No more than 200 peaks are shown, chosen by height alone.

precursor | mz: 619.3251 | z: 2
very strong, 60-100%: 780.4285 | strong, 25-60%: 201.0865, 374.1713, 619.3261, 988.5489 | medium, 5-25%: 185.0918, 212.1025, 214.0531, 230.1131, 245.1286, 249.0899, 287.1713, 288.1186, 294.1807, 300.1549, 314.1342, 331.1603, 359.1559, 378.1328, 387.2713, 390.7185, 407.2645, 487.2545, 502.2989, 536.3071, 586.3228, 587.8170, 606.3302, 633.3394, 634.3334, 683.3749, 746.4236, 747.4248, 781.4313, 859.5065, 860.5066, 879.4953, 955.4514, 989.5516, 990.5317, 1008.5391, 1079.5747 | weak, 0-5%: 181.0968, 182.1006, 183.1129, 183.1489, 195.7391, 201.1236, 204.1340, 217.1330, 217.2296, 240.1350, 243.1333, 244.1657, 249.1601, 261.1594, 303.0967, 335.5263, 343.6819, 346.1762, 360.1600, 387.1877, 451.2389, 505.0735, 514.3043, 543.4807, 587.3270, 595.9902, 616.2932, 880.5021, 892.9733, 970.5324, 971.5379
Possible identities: {"ASAEVPFELFK": "confident"}
Formula: C59H88N12O17 | Mass error: -2.7 ppm | Matched intensity: 50% | Backbone bonds with an ion: 8 of 10 | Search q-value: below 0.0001 | From protein: Serine cycle enzyme, putative (CT0720, Q8KEG9) | Location: 118-128 | Organism: Chlorobaculum tepidum | Precursor neutral mass: 1236.636 Da
Labelled peaks: 212.1025 = b_3-H2O, 230.1131 = b_3, 288.1186 = internal-SAE, 294.1807 = y_2, 300.1549 = internal-AEV, 331.1603 = a_4, 359.1559 = b_4, 360.1600 = b_4 iso1, 374.1713 = internal-PFE, 387.1877 = internal-SAEV, 390.7185 = y_6++, 407.2645 = y_3, 487.2545 = internal-PFEL, 536.3071 = y_4, 619.3261 = precursor++, 683.3749 = y_5, 780.4285 = y_6, 781.4313 = y_6 iso1, 879.4953 = y_7, 880.5021 = y_7 iso1, 990.5317 = y_8-H2O, 1008.5391 = y_8, 1079.5747 = y_9
Apparently also in the isolation window: TM[Oxidation]ELLMDLVR (2+, m/z 618.82): 249.0899 = b_2, 378.1328 = b_3, 387.2713 = y_3, 502.2989 = y_4, 633.3394 = y_5, 746.4236 = y_6, 859.5065 = y_7, 988.5489 = y_8

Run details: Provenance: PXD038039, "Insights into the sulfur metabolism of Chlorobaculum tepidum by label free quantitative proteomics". Biological source: Chlorobaculum tepidum TLS. Sample details: material: whole cell lysate; time: 40 hours post incubation. Proteins were cut into peptides with trypsin. Fragmentation: HCD.